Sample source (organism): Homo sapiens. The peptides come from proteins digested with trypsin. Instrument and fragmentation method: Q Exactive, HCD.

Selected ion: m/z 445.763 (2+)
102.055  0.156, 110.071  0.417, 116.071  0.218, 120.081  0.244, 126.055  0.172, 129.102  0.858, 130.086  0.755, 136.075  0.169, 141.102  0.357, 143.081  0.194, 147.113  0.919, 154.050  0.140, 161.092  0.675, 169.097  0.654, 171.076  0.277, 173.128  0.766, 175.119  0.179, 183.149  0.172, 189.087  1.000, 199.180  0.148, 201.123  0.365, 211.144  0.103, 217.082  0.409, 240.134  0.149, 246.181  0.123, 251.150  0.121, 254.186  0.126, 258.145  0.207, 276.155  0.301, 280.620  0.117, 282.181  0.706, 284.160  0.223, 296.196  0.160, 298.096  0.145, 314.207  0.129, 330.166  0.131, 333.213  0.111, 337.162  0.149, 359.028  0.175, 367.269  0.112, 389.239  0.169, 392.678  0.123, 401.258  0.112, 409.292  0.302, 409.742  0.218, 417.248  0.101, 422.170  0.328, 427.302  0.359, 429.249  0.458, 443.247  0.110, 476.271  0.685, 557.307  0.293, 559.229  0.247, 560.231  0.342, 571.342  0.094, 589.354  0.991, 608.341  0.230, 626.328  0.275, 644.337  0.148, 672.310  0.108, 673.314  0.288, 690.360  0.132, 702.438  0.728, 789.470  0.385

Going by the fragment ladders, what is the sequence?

For the precursor at m/z 445.763 in charge state 2+, the neutral mass is 889.511 Da.

y ions in order from the C-terminus, measured from water plus a proton (19.018):
y1 147.113: +128.095 = K
y2 276.155: +129.042 = E
y3 389.239: +113.084 = L/I
y4 476.271: +87.032 = S
y5 589.354: +113.083 = L/I
y6 702.438: +113.084 = L/I
y7 789.470: +87.032 = S
Remainder from the last y ion to MH+: 101.05 = T

So the match is TSILSLEK, and its mass works out to 889.512 Da. The steps do not tell L from I, so the letters chosen there are not shown by the ladders.

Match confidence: 0.99
Fragment annotation: {"immonium E": 102.055, "y1-H2O": 129.102, "y1-NH3": 130.086, "y1": 147.113, "a2": 161.092, "b2-H2O": 171.076, "b2": 189.087, "y2-H2O": 258.145, "y2": 276.155, "b3-H2O": 284.160, "internal SIL-H2O": 296.196, "internal SIL": 314.207, "internal SLE": 330.166, "y3": 389.239, "internal LSLE": 443.247, "y4": 476.271, "y5-H2O": 571.342, "y5": 589.354, "y6": 702.438, "y7": 789.470}